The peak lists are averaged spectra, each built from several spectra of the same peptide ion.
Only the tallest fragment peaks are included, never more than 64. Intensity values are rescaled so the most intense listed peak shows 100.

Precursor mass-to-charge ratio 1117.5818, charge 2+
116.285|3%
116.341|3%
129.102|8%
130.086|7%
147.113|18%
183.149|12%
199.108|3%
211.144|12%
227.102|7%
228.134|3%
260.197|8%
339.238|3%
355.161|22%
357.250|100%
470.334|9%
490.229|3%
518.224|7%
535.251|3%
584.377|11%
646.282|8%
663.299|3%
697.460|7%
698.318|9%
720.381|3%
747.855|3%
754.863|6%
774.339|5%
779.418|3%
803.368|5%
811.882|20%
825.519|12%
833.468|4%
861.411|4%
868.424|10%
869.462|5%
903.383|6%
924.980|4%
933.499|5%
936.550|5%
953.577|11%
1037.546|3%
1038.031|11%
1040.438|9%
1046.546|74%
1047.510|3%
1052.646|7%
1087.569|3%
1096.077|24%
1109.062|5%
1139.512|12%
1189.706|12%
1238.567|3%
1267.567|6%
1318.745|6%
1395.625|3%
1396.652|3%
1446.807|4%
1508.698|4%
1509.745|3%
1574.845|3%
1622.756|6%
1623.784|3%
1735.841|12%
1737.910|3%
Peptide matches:
1) [Carbamyl]-VPEQYQQEHVQGAINIPLK | very high
Chemical formula: C99H156N28O31
Monoisotopic mass: 2233.1491 Da
Matched intensity: 69%
Backbone bonds with an ion: 15 of 18
From protein: Thiosulfate sulfurtransferase PspE (pspE, P23857)
Ions assigned: 129.102 (y1-H2O); 130.086 (y1-NH3); 147.113 (y1); 183.149 (int IP-CO); 199.108 (int PE-CO); 211.144 (int IP); 227.102 (int PE); 228.134 (int VQ); 260.197 (y2); 339.238 (y3-H2O); 355.161 (int PEQ); 357.250 (y3); 470.334 (y4); 518.224 (int PEQY); 584.377 (y5); 646.282 (int PEQYQ); 697.460 (y6); 774.339 (int PEQYQQ); 779.418 (y14-NH3²⁺); 825.519 (y8); 869.462 (y15²⁺); 924.980 (y16-NH3²⁺); 933.499 (y16²⁺); 936.550 (y9-NH3); 953.577 (y9); 1037.546 (y18-H2O²⁺); 1038.031 (y18-NH3²⁺); 1046.546 (y18²⁺); 1052.646 (y10); 1109.062 (parent-NH3²⁺); 1189.706 (y11); 1318.745 (y12); 1446.807 (y13)

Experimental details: The sample comes from Escherichia coli. How were the ions fragmented? By HCD.